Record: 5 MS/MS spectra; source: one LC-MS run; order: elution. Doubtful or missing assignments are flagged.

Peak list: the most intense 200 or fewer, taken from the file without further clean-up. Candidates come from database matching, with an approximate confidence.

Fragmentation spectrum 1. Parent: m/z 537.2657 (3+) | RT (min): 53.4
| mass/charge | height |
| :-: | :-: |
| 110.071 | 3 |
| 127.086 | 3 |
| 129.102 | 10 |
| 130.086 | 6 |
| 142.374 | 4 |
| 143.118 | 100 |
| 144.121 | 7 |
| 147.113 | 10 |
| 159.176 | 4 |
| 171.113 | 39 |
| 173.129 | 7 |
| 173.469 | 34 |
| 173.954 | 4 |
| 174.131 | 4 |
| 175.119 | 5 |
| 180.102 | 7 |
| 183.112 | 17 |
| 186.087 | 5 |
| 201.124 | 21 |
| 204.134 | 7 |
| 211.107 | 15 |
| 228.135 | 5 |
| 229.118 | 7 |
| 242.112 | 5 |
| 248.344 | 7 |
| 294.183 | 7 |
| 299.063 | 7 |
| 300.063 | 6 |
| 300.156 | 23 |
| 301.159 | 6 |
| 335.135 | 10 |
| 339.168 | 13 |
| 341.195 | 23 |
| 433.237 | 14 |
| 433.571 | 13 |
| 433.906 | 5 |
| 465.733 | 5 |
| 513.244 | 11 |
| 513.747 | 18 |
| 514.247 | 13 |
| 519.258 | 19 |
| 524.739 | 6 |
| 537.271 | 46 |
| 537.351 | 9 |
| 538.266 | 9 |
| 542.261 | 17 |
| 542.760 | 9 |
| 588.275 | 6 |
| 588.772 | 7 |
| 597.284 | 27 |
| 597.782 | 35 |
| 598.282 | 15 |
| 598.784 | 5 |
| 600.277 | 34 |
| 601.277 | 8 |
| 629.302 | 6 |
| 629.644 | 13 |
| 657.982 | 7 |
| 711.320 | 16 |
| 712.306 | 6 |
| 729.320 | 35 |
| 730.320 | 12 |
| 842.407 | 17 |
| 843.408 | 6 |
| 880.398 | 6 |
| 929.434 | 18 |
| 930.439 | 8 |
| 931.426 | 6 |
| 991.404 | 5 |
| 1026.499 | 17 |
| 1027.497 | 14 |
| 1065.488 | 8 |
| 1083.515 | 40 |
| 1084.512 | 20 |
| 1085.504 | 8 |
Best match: AVEVQGPSLESGDHGK
Chance of being right: 99%
Fragment annotation: 147.113 y1, 204.134 y2, 341.195 y3, 513.244 y5, 600.277 y6, 729.320 y7, 842.407 y8, 929.434 y9, 1026.499 y10, 513.747 y10^2, 1083.515 y11, 542.261 y11^2, 171.113 b2, 300.156 b3, 129.102 y1-18, 130.086 y1-17, 711.320 y7-18, 712.306 y7-17, 1065.488 y11-18, 597.284 y12-18^2, 597.782 y12-17^2, 143.118 a2, 537.271 precursor^3, 173.129 int. SL-28, 183.112 int. SL-18, 186.087 int. QG, 201.124 int. SL, 211.107 int. VE-18, 228.135 int. VQ, 229.118 int. VE, 242.112 int. GPS, 110.071 immonium H, 144.121 a2+i, 301.159 b3+i, 514.247 y10^2+i, 542.760 y11^2+i, 598.282 y12-17^2+i, 598.784 y12-17^2+2i, 601.277 y6+i, 730.320 y7+i, 843.408 y8+i, 930.439 y9+i, 1027.497 y10+i, 1084.512 y11+i

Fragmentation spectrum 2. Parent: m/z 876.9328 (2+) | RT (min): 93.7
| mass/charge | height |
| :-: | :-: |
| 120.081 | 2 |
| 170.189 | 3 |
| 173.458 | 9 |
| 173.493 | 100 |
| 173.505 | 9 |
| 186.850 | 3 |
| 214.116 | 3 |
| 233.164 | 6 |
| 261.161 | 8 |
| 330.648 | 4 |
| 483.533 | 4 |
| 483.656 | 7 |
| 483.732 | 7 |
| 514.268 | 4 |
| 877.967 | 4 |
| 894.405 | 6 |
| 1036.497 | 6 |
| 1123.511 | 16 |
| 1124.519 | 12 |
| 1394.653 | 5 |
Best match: IFVGNVSAAC[Carboxymethyl]TSQELR
Chance of being right: 60%
Fragment annotation: 894.405 y7, 1123.511 y10, 261.161 b2, 514.268 b5-17, 233.164 a2, 120.081 immonium F, 1124.519 y10+i

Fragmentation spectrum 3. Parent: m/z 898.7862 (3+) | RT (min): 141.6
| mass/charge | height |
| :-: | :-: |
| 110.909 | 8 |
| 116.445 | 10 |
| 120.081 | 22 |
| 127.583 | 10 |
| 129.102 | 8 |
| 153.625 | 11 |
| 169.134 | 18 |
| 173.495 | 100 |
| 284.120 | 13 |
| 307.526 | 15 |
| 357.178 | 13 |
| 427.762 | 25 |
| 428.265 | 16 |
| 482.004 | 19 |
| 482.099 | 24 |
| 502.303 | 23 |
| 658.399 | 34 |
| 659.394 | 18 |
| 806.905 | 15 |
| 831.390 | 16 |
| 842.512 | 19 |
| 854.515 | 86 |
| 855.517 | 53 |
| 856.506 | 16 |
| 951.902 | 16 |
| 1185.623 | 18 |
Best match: NSSSGVSPLYSPVSFC[Carboxymethyl]GIPVGVLQNK
Chance of being right: 60%
Fragment annotation: 502.303 y4, 658.399 y6, 854.515 y8, 427.762 y8^2, 129.102 y1-18, 120.081 immonium F, 428.265 y8^2+i, 855.517 y8+i

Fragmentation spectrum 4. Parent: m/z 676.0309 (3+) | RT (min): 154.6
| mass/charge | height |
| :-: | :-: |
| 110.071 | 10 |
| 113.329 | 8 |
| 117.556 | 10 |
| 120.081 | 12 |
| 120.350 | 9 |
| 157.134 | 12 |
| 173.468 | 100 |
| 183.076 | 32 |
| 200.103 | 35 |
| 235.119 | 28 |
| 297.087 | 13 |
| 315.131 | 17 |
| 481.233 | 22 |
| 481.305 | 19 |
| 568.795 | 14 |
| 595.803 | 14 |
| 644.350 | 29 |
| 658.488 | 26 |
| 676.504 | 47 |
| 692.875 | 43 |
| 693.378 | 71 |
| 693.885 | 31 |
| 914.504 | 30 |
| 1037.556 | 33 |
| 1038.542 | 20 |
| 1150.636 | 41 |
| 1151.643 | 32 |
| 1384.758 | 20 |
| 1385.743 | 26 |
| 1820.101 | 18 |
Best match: AQDITLPHLC[Carboxymethyl]SVLLAFAR
Chance of being right: 90%
Fragment annotation: 1037.556 y9, 1150.636 y10, 644.350 y11^2, 1384.758 y12, 692.875 y12^2, 200.103 b2, 315.131 b3, 183.076 b2-17, 110.071 immonium H, 120.081 immonium F, 693.378 y12^2+i, 693.885 y12^2+2i, 1151.643 y10+i

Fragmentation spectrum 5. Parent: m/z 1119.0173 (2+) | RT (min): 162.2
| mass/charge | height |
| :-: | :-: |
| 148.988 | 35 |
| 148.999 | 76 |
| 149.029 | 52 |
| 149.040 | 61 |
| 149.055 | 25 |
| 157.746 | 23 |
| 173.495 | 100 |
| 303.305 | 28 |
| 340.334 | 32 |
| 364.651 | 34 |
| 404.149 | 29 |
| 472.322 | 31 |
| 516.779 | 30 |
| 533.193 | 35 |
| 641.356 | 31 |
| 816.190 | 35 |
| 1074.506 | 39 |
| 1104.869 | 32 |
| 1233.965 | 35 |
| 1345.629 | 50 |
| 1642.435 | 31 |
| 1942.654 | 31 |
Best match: C[Carboxymethyl]LEELVFGDVENDEDALLR
Chance of being right: 90%
Fragment annotation: 472.322 y4, 1074.506 y9, 1345.629 y12, 404.149 b3, 533.193 b4

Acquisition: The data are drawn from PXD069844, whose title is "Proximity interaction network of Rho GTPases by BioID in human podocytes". The sample originates from Homo sapiens. Doxycycline-induced BirA-Rho GTPase, 50 uM biotin 16 h, RIPA lysis, streptavidin pulldown, gel stacking band, trypsin digestion, nanoLC 3 h gradient, Orbitrap Fusion HCD, Mascot search. Recorded for this sample: material: immortalized podocytes, streptavidin pulldown. Proteins were subjected to digestion with trypsin. What were the spectra measured on? Orbitrap Fusion.